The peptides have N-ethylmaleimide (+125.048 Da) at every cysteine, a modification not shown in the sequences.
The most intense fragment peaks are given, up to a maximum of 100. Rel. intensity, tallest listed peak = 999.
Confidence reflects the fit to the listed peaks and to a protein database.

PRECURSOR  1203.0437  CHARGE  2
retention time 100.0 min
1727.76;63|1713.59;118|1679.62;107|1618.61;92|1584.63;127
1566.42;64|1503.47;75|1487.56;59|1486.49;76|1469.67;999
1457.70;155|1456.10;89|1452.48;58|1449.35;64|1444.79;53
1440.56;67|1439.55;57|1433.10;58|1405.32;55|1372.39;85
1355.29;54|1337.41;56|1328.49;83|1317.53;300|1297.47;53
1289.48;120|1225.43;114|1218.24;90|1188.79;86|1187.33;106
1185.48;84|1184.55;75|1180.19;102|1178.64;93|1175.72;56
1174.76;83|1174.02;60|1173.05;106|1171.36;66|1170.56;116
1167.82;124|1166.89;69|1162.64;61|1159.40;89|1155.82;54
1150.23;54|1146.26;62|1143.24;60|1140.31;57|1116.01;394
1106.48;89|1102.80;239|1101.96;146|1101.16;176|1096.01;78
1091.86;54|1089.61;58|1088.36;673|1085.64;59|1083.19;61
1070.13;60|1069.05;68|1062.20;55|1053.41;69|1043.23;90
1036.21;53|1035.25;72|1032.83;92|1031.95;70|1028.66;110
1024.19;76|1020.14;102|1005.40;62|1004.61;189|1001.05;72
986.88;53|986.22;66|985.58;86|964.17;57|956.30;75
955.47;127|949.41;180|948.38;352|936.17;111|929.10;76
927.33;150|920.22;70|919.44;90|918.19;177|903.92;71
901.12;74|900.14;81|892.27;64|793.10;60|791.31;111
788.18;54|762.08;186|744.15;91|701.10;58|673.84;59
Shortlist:
- SSPYGTVEDPFHPAELCFGAR, probability 0.99
Molecular formula: C108H153N27O34S; Monoisotopic mass: 2404.0794 Da; Share of listed intensity explained: 35%; Backbone bonds with an ion: 9 of 20; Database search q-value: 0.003; Precursor neutral mass: 2404.073 Da
Interpreted peaks:
y6	791.31
b9-H2O	918.19
b9	936.17
y16-H2O^2+	948.38
y9	1088.36
y19^2+ or b20^2+	1116.01
y20^2+	1159.40
y10	1225.43
b12	1317.53
y11	1372.39
y12-NH3	1452.48
y12	1469.67
y13	1584.63
y14	1713.59
b16	1727.76

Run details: The proteins were cleaved with trypsin. Measured on Orbitrap Fusion Lumos (CID). Fragments were measured at unit resolution, so match them within 0.5 m/z.